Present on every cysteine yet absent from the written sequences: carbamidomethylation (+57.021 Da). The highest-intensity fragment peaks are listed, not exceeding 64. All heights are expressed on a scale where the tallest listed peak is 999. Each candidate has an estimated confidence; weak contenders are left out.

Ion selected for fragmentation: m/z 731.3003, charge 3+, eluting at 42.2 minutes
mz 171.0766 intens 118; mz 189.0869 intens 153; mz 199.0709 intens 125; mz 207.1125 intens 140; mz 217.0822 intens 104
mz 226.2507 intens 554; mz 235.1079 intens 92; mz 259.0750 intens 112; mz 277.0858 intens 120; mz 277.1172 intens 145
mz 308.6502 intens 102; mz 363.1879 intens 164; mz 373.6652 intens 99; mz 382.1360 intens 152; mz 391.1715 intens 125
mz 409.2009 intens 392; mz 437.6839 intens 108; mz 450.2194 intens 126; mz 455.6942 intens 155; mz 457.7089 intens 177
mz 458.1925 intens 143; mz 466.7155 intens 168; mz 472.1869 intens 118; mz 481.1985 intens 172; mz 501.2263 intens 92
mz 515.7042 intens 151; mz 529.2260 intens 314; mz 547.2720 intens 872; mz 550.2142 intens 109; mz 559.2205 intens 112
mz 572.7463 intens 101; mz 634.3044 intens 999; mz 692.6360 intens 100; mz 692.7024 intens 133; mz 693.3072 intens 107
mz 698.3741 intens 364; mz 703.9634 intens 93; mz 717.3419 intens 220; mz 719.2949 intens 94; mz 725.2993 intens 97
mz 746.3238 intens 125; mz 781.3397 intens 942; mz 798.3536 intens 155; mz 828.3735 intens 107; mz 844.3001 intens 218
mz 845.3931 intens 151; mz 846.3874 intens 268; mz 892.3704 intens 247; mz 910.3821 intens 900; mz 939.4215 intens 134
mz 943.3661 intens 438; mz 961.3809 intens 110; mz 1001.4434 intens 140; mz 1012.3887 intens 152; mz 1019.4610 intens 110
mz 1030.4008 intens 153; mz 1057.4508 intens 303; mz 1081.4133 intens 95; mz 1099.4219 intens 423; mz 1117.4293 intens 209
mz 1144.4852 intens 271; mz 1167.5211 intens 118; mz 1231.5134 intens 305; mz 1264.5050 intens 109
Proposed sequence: ESNS[Phospho]VHQVSSFEM[Oxidation]SPSSEK (confidence 95%)
Mods: phosphorylation on S4 and oxidation on M13
Chemical formula: C86H135N24O39PS
Precursor mass error: +0.6 ppm
Backbone bonds with an ion: 11 of 18
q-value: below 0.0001
Neutral mass: 2190.879 Da
Fragment annotation: {"a2": 189.0869, "b2-18": 199.0709, "internal SF-28": 207.1125, "b2": 217.0822, "internal SF": 235.1079, "internal EM[Oxidation]-18": 259.0750, "internal EM[Oxidation]": 277.0858, "internal FE": 277.1172, "y6-18^2": 308.6502, "y3": 363.1879, "y7^2": 391.1715, "y4": 450.2194, "y8^2": 455.6942, "b8-18^2": 472.1869, "b9-18^2": 515.7042, "y9^2": 529.2260, "y5": 547.2720, "b10-18^2": 559.2205, "y10^2": 572.7463, "y6": 634.3044, "y7-64": 717.3419, "p-18^3": 725.2993, "y7": 781.3397, "y14^2": 798.3536, "b7-18": 844.3001, "y8-64": 846.3874, "y8-18": 892.3704, "y8": 910.3821, "y17-98^2": 939.4215, "b8-18": 943.3661, "b8": 961.3809, "b9-18": 1030.4008, "y9": 1057.4508, "b10-18": 1117.4293, "y10": 1144.4852, "y11-64": 1167.5211, "y11": 1231.5134, "b11-18": 1264.5050}

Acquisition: The origin of the sample is Arabidopsis thaliana. Sample details: strain: Col-0; genotype: wild type; material: root; treatment: abscisic acid (ABA); dose: 50 µM; time: 0 min; extract: phosphopeptide enrichment (HAMMOC). Digested with trypsin. Instrument and fragmentation method: Q Exactive, HCD.